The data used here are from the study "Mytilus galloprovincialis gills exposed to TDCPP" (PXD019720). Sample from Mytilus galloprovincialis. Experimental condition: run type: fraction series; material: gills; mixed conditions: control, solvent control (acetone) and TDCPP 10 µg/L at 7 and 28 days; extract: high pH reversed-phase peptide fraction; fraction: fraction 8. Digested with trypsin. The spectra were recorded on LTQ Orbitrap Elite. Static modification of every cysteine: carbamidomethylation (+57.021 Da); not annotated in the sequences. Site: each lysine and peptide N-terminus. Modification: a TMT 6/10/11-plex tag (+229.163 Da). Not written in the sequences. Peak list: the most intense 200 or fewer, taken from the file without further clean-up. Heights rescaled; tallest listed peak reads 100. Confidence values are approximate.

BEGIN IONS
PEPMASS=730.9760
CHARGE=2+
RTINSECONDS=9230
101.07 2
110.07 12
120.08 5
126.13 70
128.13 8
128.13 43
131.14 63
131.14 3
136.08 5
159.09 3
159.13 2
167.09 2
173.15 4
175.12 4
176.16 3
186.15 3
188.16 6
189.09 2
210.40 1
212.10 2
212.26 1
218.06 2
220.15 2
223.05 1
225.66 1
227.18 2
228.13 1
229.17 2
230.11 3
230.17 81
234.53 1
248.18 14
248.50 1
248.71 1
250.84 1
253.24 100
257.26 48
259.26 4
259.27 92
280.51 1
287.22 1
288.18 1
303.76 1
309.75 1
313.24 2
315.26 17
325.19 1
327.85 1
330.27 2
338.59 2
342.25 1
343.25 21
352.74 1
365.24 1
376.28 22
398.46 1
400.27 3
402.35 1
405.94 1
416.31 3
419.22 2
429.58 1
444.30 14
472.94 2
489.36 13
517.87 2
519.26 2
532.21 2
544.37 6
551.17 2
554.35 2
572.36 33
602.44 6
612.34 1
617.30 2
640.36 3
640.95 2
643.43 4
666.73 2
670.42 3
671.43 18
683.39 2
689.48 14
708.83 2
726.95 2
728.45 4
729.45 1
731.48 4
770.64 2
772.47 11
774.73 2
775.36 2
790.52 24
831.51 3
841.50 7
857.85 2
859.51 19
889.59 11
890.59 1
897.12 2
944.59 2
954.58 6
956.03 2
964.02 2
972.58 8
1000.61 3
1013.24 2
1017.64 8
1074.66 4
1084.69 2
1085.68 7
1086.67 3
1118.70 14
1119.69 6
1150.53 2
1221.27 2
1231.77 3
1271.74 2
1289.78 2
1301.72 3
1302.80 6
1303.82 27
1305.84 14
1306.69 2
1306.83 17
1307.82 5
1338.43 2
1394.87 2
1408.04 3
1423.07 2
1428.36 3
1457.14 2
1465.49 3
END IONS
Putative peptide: LTQVTSLLK, 0.99
Modifications: only the fixed ones
Molecular formula: C61[13C]8H123N13[15N]2O18
Theoretical neutral mass: 1459.9380 Da
Matched intensity: 50%
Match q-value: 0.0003
Organism: Mytilus galloprovincialis
Measured neutral mass: 1459.937 Da
Residues the ladder does not order: none
Fragment ions: 230.17 = cleaved tag, 126.13 = tag reporter, 131.14 = tag reporter, 128.13 = tag reporter, 572.36 = b3+, 790.52 = y5+, 376.28 = y1+, 343.25 = b1+, 859.51 = b6+, 671.43 = b4+, 315.26 = a1+, 444.30 = b2+, 1118.70 = y8+, 689.48 = y4+, 489.36 = y2+, 889.59 = y6+, 772.47 = b5+, 1017.64 = y7+, 128.13 = tag reporter, 841.50 = b6-H2O+, 1085.68 = b8+, 954.58 = b7-H2O+, 544.37 = a3+, 602.44 = y3+, 643.43 = a4+, 416.31 = a2+, 131.14 = tag reporter, 554.35 = b3-H2O+, 101.07 = Q immonium, 890.59 = y6+ isotope